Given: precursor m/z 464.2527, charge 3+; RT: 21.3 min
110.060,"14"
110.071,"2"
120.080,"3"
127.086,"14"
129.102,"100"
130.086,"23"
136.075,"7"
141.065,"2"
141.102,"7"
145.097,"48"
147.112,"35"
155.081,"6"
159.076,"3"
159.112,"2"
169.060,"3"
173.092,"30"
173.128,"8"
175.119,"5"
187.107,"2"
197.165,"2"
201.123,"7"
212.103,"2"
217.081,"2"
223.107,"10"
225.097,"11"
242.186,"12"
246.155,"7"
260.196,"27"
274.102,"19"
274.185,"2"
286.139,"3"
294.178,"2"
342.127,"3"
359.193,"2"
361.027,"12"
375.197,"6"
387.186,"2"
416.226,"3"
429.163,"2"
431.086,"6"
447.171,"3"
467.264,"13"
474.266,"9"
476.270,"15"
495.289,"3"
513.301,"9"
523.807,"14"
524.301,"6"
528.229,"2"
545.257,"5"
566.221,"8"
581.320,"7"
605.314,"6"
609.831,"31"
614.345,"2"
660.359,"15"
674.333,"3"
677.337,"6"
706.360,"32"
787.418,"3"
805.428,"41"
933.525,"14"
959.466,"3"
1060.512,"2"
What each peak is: y1 +K 147.112; y2 +I 260.196; y4 +SE 476.270; y5 +E 605.314; y6 +T 706.360; y7 +V 805.428; y8 +K 933.525; y8 2+ 467.264; y9 2+ +I 523.807; y10 2+ +D 581.320; y11 2+ +G 609.831; y12 2+ +T 660.359; b2 +AT 173.092; y1-H2O 129.102; y1-NH3 130.086; y2-H2O 242.186; y7-H2O 787.418; b2-H2O 155.081; b3-H2O 212.103; a2 145.097; internal TG-H2O 141.065; internal TG 159.076; internal VT-CO 173.128; internal VT 201.123; internal ES 217.081; internal TGD 274.102; internal GDI 286.139; internal TGDI 387.186; internal TESE 447.171
Peptide call: ATGDIKVTESEIK, 0.99
Mods: none | Monoisotopic mass: 1389.7351 Da | Bond coverage: 11 of 12 | Source protein: V-set domain-containing T-cell activation inhibitor 1 (VTCN1, Q7Z7D3) | Residues: 234-246 | Stretches of unproven order: S10-E11

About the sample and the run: The sample analysed here came from Homo sapiens. Sample conditions: material: urine; clinical group: healthy; extract: protein fraction (ultrafiltration retentate, digested); fraction: fraction 6; method: LC-MS/MS, Q Exactive. Peptides were fragmented with HCD.